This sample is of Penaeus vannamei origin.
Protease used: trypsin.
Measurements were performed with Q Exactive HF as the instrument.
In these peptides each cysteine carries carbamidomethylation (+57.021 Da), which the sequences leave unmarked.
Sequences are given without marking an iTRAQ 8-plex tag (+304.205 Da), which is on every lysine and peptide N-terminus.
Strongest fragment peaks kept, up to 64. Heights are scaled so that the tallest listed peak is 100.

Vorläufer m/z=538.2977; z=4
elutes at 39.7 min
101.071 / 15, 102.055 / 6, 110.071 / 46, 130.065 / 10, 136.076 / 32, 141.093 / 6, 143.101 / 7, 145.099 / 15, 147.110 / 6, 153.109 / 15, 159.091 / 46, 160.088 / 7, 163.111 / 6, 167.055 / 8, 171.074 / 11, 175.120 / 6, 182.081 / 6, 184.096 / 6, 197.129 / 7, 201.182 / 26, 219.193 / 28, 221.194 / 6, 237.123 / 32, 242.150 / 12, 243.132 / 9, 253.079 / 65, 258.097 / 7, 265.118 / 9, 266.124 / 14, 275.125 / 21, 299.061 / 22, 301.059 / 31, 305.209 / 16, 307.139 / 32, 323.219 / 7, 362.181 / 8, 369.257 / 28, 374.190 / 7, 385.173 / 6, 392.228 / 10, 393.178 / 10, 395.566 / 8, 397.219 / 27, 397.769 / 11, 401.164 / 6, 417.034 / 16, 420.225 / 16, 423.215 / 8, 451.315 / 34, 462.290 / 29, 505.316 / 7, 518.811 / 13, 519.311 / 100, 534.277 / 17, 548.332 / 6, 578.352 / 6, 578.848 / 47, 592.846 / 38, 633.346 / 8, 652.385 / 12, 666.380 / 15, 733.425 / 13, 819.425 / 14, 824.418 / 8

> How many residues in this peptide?
A total of 12 residues.

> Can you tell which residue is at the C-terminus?
Leucine or isoleucine, i.e. L/I.

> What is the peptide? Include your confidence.
KGENFFWVHHQL (confidence 99%)

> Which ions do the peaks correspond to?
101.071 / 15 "Q immonium", 102.055 / 6 "E immonium", 110.071 / 46 "H immonium", 130.065 / 10 "?", 136.076 / 32 "?", 141.093 / 6 "?", 143.101 / 7 "?", 145.099 / 15 "?", 147.110 / 6 "?", 153.109 / 15 "?", 159.091 / 46 "W immonium", 160.088 / 7 "?", 163.111 / 6 "?", 167.055 / 8 "?", 171.074 / 11 "?", 175.120 / 6 "?", 182.081 / 6 "?", 184.096 / 6 "?", 197.129 / 7 "?", 201.182 / 26 "?", 219.193 / 28 "?", 221.194 / 6 "?", 237.123 / 32 "?", 242.150 / 12 "y2-H2O", 243.132 / 9 "y2-NH3", 253.079 / 65 "?", 258.097 / 7 "?", 265.118 / 9 "?", 266.124 / 14 "?", 275.125 / 21 "?", 299.061 / 22 "?", 301.059 / 31 "?", 305.209 / 16 "?", 307.139 / 32 "?", 323.219 / 7 "?", 362.181 / 8 "?", 369.257 / 28 "b1 2+", 374.190 / 7 "internal VHH", 385.173 / 6 "?", 392.228 / 10 "?", 393.178 / 10 "?", 395.566 / 8 "?", 397.219 / 27 "y3", 397.769 / 11 "b2 2+", 401.164 / 6 "?", 417.034 / 16 "?", 420.225 / 16 "?", 423.215 / 8 "internal WVH", 451.315 / 34 "?", 462.290 / 29 "b3 2+", 505.316 / 7 "?", 518.811 / 13 "?", 519.311 / 100 "b4 2+", 534.277 / 17 "y4", 548.332 / 6 "?", 578.352 / 6 "?", 578.848 / 47 "?", 592.846 / 38 "b5 2+", 633.346 / 8 "y5", 652.385 / 12 "?", 666.380 / 15 "b6 2+", 733.425 / 13 "?", 819.425 / 14 "y6", 824.418 / 8 "?"